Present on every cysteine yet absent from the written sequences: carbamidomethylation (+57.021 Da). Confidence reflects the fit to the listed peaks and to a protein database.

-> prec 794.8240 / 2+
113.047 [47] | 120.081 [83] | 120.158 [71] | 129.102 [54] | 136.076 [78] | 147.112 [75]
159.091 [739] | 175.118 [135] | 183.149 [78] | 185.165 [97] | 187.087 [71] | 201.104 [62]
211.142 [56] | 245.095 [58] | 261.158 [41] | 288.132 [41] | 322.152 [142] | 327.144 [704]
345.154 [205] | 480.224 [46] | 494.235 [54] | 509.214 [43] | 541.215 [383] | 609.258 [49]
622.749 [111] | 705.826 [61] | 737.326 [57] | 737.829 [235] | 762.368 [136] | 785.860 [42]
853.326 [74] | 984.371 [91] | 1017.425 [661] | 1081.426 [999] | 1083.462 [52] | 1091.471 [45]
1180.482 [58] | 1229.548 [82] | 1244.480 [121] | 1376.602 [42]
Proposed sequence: GTWYPMDEDM[+15.9949]TAR (prob. 0.99)
Elemental formula: C67H97N17O24S2
Error: +0.0 ppm
Intensity explained: 72%
Bonds covered: 7 of 12
Species: Marchantia polymorpha
Precursor neutral mass: 1587.633 Da
Residues the ladder does not order: G1-W3, D7-E8, M10-A12
Fragment annotation:
1081.426  y9
159.091  immonium W
327.144  b3-H2O
1017.425  y9-CH4SO
541.215  y9++
345.154  b3
175.118  y1
1244.480  y10
622.749  y10++
984.371  y8
136.076  immonium Y
853.326  y7
1180.482  y10-CH4SO
494.235  y4
609.258  y5
509.214  y9-CH4SO++
288.132  int TW

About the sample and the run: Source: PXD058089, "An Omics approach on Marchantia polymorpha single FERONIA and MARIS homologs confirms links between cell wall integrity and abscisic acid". Taxon: Marchantia polymorpha. The sample: run type: fraction series; material: thallus with rhizoids; pooled conditions: Tak-1, Tak-2, Mpfer-1, Mpmri-1; extract: strong cation exchange fractionation; fraction: SCX fraction 6. Peptides were produced with trypsin as the protease. Acquired on Q Exactive Plus with HCD.